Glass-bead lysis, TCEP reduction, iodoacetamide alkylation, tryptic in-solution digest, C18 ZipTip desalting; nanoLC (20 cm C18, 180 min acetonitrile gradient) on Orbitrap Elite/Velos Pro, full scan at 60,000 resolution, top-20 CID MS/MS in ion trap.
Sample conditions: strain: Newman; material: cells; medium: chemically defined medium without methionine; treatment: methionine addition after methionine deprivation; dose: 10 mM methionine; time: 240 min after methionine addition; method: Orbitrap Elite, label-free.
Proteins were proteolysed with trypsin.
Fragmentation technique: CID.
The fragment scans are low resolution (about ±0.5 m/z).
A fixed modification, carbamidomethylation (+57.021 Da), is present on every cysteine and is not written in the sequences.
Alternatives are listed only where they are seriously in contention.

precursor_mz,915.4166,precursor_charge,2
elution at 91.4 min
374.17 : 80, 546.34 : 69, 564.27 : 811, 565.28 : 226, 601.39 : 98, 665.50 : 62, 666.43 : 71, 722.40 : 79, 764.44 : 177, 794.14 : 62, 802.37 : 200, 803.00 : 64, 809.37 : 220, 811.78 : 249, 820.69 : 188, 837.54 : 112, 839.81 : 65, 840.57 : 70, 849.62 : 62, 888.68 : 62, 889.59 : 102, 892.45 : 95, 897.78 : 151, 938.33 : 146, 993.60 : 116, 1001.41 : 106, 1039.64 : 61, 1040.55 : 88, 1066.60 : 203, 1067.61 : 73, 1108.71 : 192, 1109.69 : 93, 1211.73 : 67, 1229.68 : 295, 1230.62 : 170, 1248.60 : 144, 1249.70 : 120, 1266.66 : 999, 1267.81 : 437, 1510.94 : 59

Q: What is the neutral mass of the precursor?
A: In daltons, 1828.819, from (m/z − 1.00728) × 2.

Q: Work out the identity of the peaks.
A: y5 at 564.27, y6 +T at 665.50, y7 +G at 722.40, y8 +D at 837.54, y9 +T at 938.33, y10 +K at 1066.60, y11 +Y at 1229.68, y14++ +CDV at 802.37, b5 at 601.39, b6 +Y at 764.44, b7 +K at 892.45, b8 +T at 993.60, b9 +D at 1108.71, b11 +GT at 1266.66, b13 +PF at 1510.94, b14++ +E at 820.69, y5-H2O at 546.34, y11-H2O at 1211.73, b11-H2O at 1248.60, y5 isotope at 565.28, y10 isotope at 1067.61, b9 isotope at 1109.69, y11 isotope at 1230.62, b11 isotope at 1267.81

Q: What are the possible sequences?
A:
#1 LICDVYKTDGTPFEGD - 0.99

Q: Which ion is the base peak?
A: The peak at m/z 1266.66 comes from b11, that is, the first 11 residues (LICDVYKTDGT), charge 1+.

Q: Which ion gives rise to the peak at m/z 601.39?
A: The identity of the m/z 601.39 peak is b5: the first 5 residues (LICDV), charge 1+.

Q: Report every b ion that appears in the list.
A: b5, b6, b7, b8, b9, b11, b13 and b14.